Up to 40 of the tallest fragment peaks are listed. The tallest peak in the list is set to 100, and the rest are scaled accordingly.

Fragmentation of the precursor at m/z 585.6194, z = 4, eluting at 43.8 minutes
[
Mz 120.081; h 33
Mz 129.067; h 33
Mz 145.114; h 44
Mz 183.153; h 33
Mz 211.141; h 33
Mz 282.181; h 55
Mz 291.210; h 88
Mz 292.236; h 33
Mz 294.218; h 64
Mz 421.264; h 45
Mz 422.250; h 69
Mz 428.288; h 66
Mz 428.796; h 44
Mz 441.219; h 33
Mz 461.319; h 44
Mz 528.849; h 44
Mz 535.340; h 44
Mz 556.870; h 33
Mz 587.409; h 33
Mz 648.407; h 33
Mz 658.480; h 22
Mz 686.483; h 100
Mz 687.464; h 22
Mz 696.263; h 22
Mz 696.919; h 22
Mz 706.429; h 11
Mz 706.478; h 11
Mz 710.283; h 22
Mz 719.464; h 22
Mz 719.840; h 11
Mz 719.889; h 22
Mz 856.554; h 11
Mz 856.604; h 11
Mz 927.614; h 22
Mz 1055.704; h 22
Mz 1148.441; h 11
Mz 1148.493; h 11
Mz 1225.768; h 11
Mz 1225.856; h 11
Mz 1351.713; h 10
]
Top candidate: [iTRAQ4plex]-K[iTRAQ4plex]VAVLGAAGGIGQPLALLMK[iTRAQ4plex] (confident)
Modified residues: an iTRAQ 4-plex tag on the N-terminus, an iTRAQ 4-plex tag on K1 and an iTRAQ 4-plex tag on K20
Theoretical neutral mass: 2338.4500 Da
Matched intensity: 61%
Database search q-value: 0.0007
Taxon: Corchorus olitorius
Precursor neutral mass: 2338.448 Da
Stretches of unproven order: K1-A3, L5-G6, A8-G9, G12-L15
Peaks accounted for: 129.067 is int(GA) | 183.153 is int(PL-28) | 211.141 is int(PL) | 282.181 is int(PLA) | 291.210 is y1 | 294.218 is b3^2 | 422.250 is y2 | 428.796 is b6^2 | 535.340 is y3 | 556.870 is b10^2 | 587.409 is b3 | 648.407 is y4 | 658.480 is a4 | 686.483 is b4 | 696.919 is b13-18^2 | 719.464 is y5 | 856.604 is b6 | 927.614 is b7 | 1055.704 is b9 | 1225.768 is b11

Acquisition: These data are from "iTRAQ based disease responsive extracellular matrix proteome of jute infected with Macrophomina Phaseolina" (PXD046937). Sample organism: Corchorus olitorius. Recorded for this sample: run type: fraction series; material: seedling extracellular matrix; extract: CaCl2-extracted cell wall proteins; itraq mix: uninfected control (114), Macrophomina phaseolina infected 24 h (115), 48 h (116), 96 h (117); fraction: SCX fraction 7. Proteolysis: trypsin. The instrument in this experiment was TripleTOF 6600.